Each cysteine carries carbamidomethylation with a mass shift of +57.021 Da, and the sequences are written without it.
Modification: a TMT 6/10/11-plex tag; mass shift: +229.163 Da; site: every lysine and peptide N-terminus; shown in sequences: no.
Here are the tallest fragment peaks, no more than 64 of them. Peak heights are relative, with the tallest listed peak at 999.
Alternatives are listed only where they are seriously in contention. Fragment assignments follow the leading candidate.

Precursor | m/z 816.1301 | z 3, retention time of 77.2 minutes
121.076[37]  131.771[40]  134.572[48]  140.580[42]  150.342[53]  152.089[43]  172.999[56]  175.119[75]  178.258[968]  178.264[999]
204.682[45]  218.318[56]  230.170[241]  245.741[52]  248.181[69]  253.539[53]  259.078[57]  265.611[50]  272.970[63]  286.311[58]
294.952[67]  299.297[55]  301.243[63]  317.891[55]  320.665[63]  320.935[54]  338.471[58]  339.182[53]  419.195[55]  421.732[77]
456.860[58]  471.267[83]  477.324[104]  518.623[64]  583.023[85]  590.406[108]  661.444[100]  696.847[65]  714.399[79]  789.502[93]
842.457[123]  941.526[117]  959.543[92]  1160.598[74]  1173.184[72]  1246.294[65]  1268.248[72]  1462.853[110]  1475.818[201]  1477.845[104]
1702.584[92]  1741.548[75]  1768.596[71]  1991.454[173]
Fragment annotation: [(477.324, "y2 +TK"), (590.406, "y3 +L"), (661.444, "y4 +A"), (789.502, "y5 +Q"), (714.399, "b4"), (842.457, "b5 +Q"), (941.526, "b6 +V"), (230.170, "tag ion")]
Peptide: NLQEQVM(ox)AVTAQVQALTK
Confidence in the match: 90%
Next best: none in contention
Modified residues: oxidation on M7 | Share of listed intensity explained: 16% | Bonds covered: 7 of 17 | Source protein: Neuroguidin (Ngdn, G3HDG3) | Protein's organism: Cricetulus griseus | Neutral mass: 2445.368 Da | Order taken from the database: N1-E4, M7-V13, T17-K18

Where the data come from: Sample organism: Cricetulus griseus. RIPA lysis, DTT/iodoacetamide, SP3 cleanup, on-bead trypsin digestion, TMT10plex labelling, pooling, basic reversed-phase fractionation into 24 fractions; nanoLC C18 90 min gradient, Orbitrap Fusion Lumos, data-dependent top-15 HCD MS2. Recorded for this sample: tmt channels: CHO-K1-IgG cells, CHL-YN-IgG cells, lung tissue (triplicates); fraction: 23. The protease here was trypsin. Mass spectrometer: Orbitrap Fusion Lumos. Fragmentation method: HCD.